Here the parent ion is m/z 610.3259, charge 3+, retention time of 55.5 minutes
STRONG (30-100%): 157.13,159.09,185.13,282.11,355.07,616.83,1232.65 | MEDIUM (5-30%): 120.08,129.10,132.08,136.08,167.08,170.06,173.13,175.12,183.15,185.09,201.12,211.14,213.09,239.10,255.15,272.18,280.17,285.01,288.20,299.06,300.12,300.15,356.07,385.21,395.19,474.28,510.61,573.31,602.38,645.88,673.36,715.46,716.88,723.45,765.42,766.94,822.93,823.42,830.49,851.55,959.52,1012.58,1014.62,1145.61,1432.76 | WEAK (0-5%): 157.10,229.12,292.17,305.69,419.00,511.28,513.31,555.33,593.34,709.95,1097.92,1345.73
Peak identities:
m/z 157.10: internal PS-CO
m/z 157.13: a2
m/z 159.09: immonium W
m/z 167.08: internal PS-H2O
m/z 173.13: internal SI-CO
m/z 175.12: y1
m/z 185.09: internal PS
m/z 185.13: b2
m/z 201.12: internal SI
m/z 213.09: internal DP
m/z 229.12: internal ID
m/z 282.11: internal DPS-H2O
m/z 288.20: y2
m/z 300.12: internal DPS
m/z 300.15: b3
m/z 385.21: internal PSIS
m/z 474.28: y3
m/z 510.61: y12+++
m/z 573.31: y8++
m/z 602.38: y4
m/z 616.83: y9++
m/z 673.36: y10++
m/z 715.46: y5
m/z 716.88: y11++
m/z 765.42: y12++
m/z 822.93: y13++
m/z 830.49: y6
m/z 959.52: y7
m/z 1145.61: y8
m/z 1232.65: y9
m/z 1345.73: y10
m/z 1432.76: y11
Best match: AIDPSISWEDIKWLR
Reliability: 99%
Chemical formula: C85H129N21O24
Precursor mass error: +2.1 ppm
Matched intensity: 62%
Bonds covered: 13 of 14
From protein: 2-Hydroxyacid oxidase 1 (HAO1, Q9UJM8)
Organism: Homo sapiens
Order not shown by the fragments: A1-I2

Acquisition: Sample species: Homo sapiens. The proteins had been digested by trypsin. How were the ions fragmented? By HCD.